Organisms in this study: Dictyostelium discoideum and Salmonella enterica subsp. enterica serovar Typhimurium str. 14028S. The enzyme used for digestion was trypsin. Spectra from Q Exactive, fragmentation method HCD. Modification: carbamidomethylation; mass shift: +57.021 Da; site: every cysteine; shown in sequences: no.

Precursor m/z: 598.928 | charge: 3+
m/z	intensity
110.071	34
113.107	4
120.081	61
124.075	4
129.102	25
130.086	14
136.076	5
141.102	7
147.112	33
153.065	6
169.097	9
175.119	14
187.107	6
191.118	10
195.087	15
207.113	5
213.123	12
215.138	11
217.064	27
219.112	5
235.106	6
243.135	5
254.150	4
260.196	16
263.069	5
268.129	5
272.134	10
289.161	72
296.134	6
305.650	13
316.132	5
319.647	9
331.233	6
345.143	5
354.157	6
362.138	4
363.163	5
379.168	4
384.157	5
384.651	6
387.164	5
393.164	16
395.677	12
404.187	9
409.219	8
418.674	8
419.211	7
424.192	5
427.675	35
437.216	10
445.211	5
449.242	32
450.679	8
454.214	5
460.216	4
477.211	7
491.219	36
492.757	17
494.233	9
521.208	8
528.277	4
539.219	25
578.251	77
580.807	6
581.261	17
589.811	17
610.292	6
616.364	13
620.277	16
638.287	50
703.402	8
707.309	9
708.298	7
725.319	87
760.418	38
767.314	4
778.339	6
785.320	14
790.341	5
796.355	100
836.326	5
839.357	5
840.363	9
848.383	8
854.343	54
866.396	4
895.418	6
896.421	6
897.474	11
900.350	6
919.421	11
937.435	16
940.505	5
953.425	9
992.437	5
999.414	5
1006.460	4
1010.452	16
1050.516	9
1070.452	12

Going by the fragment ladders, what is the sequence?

In neutral form, the 3+ precursor at m/z 598.928 has a mass of 1793.762 Da.

Take water plus a proton (19.018) as the start and read the y series from the C-terminus:
y1 175.119: +156.101 = R
y2 289.161: +114.042 = N
y3 404.187: +115.026 = D
y4 491.219: +87.032 = S
y5 578.251: +87.032 = S
y6 725.319: +147.068 = F
y7 796.355: +71.036 = A
y8 895.418: +99.063 = V
y9 1010.452: +115.034 = a gap consistent with D
Taking the last y ion from MH+ leaves 784.32 = a gap that this step does not resolve

b ladder, starting at 1.007 for a proton, read from the N-terminus:
b2 195.087: +194.080 = tentatively G + H, order unknown
b3 296.134: +101.047 = T
b4 424.192: +128.058 = Q
b5 539.219: +115.027 = D
b6 638.287: +99.068 = V
b7 785.320: +147.033 = M(+15.99)
b8 900.350: +115.030 = a gap consistent with D
b9 999.414: +99.064 = V
b10 1070.452: +71.038 = A

Together the steps give <gap 194.080>TQDVM[Oxidation]<gap 115.030>VAFSSDNR, with each open stretch written as its mass.

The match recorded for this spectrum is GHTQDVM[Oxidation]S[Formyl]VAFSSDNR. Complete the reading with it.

194.080: GH, 194.080 by calculation
115.030: S[Formyl], 115.027 by calculation
Its calculated mass is 1793.764 Da, and the precursor gives 1793.762.

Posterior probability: 90%
Fragment matches: y(1) (175.119), y(2) (289.161), y(3) (404.187), y(4) (491.219), y(5) (578.251), y(6) (725.319), y(6)++ (363.163), y(7) (796.355), y(8) (895.418), y(9) (1010.452), b(2) (195.087), b(3) (296.134), b(4) (424.192), b(5) (539.219), b(6) (638.287), b(6)++ (319.647), b(7) (785.320), b(7)++ (393.164), b(8) (900.350), b(8)++ (450.679), b(9) (999.414), b(10) (1070.452), y(2)-NH3 (272.134), y(3)-NH3 (387.164), y(6)-H2O (707.309), y(6)-NH3 (708.298), y(6)-H2O++ (354.157), y(7)-H2O (778.339), y(9)-H2O (992.437), b(5)-H2O (521.208), b(6)-H2O (620.277), b(7)-H2O (767.314), b(7)-H2O++ (384.157), b(7)-NH3++ (384.651), b(10)-CH4SO (1006.460), a(6) (610.292), int(AF-CO) (191.118), int(FS-CO) (207.113), int(AF) (219.112), int(FS) (235.106), int(M[Oxidation]S[Formyl]) (263.069), int(DVM[Oxidation]) (362.138), Imm-H (110.071), Imm-F (120.081), y(8) 13C (896.421)